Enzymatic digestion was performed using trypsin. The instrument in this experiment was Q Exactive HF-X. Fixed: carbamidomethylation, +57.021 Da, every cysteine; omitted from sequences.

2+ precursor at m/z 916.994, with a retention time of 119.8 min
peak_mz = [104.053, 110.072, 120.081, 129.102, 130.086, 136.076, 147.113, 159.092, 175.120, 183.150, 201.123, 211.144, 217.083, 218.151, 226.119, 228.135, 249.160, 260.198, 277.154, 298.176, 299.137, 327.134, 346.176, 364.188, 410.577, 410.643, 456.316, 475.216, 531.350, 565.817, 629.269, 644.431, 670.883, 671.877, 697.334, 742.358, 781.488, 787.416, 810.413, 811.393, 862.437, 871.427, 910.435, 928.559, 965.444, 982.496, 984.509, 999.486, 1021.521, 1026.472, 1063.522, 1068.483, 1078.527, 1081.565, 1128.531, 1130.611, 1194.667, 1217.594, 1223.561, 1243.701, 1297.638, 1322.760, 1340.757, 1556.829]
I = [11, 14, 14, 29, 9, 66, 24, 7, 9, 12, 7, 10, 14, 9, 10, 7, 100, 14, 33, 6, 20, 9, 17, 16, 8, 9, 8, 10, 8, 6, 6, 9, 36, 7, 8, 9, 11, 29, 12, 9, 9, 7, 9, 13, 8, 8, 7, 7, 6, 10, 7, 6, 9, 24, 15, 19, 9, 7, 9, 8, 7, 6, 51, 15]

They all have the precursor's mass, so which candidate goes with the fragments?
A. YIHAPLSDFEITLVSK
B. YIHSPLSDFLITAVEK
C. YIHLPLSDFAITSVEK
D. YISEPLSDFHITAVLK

Answer: D, YISEPLSDFHITAVLK. Looking at matched b and y ions, we get 3 for A, 3 for B, 3 for C and 14 for D.

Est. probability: 99%
Peak annotations:
y1 147.113
y2 260.198
y5 531.350
y6 644.431
y7 781.488
y8 928.559
y10 1130.611
y10^2 565.817
y11 1243.701
y12 1340.757
y12^2 670.883
y14 1556.829
b2 277.154
b3 364.188
y1-H2O 129.102
y1-NH3 130.086
y12-H2O 1322.760
b3-H2O 346.176
b4-H2O 475.216
a2 249.160
PL-CO internal 183.150
IS internal 201.123
PL internal 211.144
SE internal 217.083
PLS internal 298.176
PLSDFH internal 697.334
immonium H 110.072
immonium F 120.081
immonium Y 136.076
Likely interfering peptide: AYHEQLSVAEITNACFEPANQMVK (3+), giving b5 629.269, y7 787.416, b9 999.486, y9 1063.522, b10 1128.531, y10 1223.561